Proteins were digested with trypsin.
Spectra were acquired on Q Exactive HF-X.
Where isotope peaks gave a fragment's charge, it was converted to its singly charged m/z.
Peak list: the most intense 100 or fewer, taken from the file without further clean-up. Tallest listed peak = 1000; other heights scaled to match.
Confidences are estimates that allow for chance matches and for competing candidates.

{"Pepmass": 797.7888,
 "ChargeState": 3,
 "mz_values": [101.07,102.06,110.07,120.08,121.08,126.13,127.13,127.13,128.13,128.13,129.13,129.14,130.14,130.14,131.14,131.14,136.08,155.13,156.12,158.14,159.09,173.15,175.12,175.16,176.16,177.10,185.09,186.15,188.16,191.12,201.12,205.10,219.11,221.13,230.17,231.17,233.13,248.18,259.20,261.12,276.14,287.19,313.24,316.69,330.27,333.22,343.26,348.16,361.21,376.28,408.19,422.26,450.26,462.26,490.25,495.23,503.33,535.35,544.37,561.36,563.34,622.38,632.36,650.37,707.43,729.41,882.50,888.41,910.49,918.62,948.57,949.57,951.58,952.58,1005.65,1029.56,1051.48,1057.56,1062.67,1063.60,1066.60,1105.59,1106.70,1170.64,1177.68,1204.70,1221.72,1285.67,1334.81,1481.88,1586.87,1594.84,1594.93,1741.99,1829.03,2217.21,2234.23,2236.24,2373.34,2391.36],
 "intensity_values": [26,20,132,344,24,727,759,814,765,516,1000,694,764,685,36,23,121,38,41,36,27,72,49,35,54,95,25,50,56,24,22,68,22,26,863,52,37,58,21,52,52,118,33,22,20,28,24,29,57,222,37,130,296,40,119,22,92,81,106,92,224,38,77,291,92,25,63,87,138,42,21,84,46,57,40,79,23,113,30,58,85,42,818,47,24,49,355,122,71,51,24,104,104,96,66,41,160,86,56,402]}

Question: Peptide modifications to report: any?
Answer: Yes. What should be reported: a TMT 6/10/11-plex tag on the N-terminus, deamidation on N9, a TMT 6/10/11-plex tag on K12 and a TMT 6/10/11-plex tag on K15.

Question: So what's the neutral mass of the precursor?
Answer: 2390.345 Da, the result of (m/z minus 1.00728) times 3.

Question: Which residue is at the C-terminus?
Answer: It is lysine (K).

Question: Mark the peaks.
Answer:
376.28  y_1
561.36  y_3
918.62  y_4
1005.65  y_5
503.33  y_5++
1106.70  y_6
1221.72  y_7
1334.81  y_8
1481.88  y_9
1741.99  y_11
1829.03  y_12
287.19  b_1
450.26  b_2
563.34  b_3
650.37  b_4
910.49  b_6
1057.56  b_7
1170.64  b_8
1285.67  b_9
1204.70  y_7-NH3
632.36  b_4-H2O
729.41  b_5-H2O
259.20  a_1
422.26  a_2
535.35  a_3
622.38  a_4
882.50  a_6
1029.56  a_7
2391.36  precursor
185.09  int. SP
201.12  int. IS
233.13  int. PY-CO
261.12  int. PY
348.16  int. SPY
408.19  int. PYF
495.23  int. SPYF
101.07  imm Q
120.08  imm F
136.08  imm Y
230.17  whole tag
126.13  reporter ion
127.13  reporter ion
127.13  reporter ion
128.13  reporter ion
128.13  reporter ion
129.13  reporter ion
129.14  reporter ion
130.14  reporter ion
130.14  reporter ion
131.14  reporter ion
131.14  reporter ion
121.08  imm F iso1
231.17  whole tag iso1

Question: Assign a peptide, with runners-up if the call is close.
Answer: (+229.16)-GYISPYFIN(+0.98)TSK(+229.16)GQK(+229.16) - 0.99

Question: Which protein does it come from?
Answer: 60 kDa heat shock protein, mitochondrial (HSPD1, P10809), residues 222 to 236.

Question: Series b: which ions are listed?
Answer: b1, b2, b3, b4, b6, b7, b8 and b9.

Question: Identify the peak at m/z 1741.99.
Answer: You are looking at y_11 at m/z 1741.99, which corresponds to the last 11 residues (PYFINTSKGQK), charge 1+.

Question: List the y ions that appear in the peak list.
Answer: y1, y3, y4, y5, y6, y7, y8, y9, y11 and y12.